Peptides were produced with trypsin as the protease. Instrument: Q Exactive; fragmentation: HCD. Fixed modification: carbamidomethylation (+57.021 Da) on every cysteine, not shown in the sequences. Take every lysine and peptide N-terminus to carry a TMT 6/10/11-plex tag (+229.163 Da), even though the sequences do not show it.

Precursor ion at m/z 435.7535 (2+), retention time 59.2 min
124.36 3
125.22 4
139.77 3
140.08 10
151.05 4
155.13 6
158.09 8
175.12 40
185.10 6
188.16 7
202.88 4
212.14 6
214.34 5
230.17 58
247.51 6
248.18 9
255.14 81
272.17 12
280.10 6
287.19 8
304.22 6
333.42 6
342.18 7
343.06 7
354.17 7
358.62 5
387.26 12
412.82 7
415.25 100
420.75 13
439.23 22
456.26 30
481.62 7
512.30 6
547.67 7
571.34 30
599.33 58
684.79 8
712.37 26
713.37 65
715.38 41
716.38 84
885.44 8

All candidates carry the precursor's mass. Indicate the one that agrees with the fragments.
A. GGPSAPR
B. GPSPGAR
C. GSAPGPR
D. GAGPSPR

D; GAGPSPR.

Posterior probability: 0.90
Peak identities:
- y1-NH3, 158.09
- y1, 175.12
- cleaved tag, 230.17
- y2-NH3, 255.14
- y2, 272.17
- b1, 287.19
- y3-NH3, 342.18
- a3, 387.26
- b3, 415.25
- y4-NH3, 439.23
- y4, 456.26
- b4, 512.30
- a5, 571.34
- b5, 599.33